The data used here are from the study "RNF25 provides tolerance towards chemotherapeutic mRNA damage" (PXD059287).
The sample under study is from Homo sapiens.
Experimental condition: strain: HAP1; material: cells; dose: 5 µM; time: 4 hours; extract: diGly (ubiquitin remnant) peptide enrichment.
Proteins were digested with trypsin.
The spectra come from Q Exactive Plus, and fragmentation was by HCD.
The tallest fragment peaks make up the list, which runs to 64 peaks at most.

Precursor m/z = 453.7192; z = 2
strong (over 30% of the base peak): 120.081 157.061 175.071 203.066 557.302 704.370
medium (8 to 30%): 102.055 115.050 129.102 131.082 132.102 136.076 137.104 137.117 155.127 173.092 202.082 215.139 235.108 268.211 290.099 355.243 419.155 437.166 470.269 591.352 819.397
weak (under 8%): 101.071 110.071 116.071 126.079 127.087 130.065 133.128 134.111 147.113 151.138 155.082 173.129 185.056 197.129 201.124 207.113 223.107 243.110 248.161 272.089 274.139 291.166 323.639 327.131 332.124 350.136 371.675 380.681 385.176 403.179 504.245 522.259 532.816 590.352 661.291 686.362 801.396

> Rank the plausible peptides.
SDFSDSIK[Label:13C(6)15N(2)]
Certainty: secure, 99%
Runners-up: none found

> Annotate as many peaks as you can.
155.127,y1
268.211,y2
355.243,y3
470.269,y4
557.302,y5
704.370,y6
819.397,y7
203.066,b2
350.136,b3
437.166,b4
137.117,y1-H2O
686.362,y6-H2O
185.056,b2-H2O
332.124,b3-H2O
419.155,b4-H2O
175.071,a2
173.129,int. SI-CO
201.124,int. SI
207.113,int. FS-CO
235.108,int. FS
272.089,int. SDS-H2O
290.099,int. SDS
403.179,int. SDSI
120.081,immonium F

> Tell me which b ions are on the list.
b2, b3 and b4.